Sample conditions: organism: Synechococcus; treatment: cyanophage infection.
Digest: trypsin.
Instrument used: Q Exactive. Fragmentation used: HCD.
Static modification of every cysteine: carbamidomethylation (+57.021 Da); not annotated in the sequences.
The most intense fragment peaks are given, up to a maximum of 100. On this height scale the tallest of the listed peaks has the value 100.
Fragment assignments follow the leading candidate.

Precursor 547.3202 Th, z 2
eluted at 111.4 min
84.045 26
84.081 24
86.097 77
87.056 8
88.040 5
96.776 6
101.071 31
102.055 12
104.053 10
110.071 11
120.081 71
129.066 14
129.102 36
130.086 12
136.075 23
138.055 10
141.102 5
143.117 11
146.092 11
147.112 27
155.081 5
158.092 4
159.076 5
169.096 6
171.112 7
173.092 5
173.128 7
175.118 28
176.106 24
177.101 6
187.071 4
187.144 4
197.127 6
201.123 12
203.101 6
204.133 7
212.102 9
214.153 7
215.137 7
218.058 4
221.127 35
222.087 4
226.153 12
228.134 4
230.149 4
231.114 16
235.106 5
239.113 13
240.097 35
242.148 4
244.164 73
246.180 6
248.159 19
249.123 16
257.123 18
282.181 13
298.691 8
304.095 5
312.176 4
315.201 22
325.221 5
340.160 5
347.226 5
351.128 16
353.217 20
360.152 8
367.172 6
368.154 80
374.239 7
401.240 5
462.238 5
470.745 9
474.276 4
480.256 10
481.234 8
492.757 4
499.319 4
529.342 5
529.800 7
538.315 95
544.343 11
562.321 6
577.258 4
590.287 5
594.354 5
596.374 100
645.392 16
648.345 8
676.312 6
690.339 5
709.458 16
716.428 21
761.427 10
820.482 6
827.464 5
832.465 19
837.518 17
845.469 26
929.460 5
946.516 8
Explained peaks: y1 +K = 147.112; y2 +P = 244.164; y3 +A = 315.201; y5 +AL = 499.319; y6 +P = 596.374; y6^2+ = 298.691; y7 +L = 709.458; y8 +Q = 837.518; b2 +QQ = 257.123; y1-H2O = 129.102; y1-NH3 = 130.086; y2-H2O = 226.153; y8-NH3 = 820.482; b2-H2O = 239.113; b2-NH3 = 240.097; b3-H2O = 367.172; b3-NH3 = 368.154; b4-H2O = 480.256; b4-NH3 = 481.234; b6-H2O = 648.345; b7-H2O = 761.427; b8-H2O = 832.465; a1 = 101.071; precursor-H2O^2+ = 538.315; PA-CO internal = 141.102; PA internal = 169.096; QL-CO internal = 214.153; QL internal = 242.148; LPA internal = 282.181; PALA internal = 353.217; Q-NH3 immonium = 84.045; K-NH3 immonium = 84.081; L/I immonium = 86.097
Putative IDs:
1. QQQLPALAPK (confident)
Explained intensity: 56%; Cleavages seen: 7 of 9; Precursor neutral mass: 1092.626 Da; Order not fixed by the main ion series: A6-L7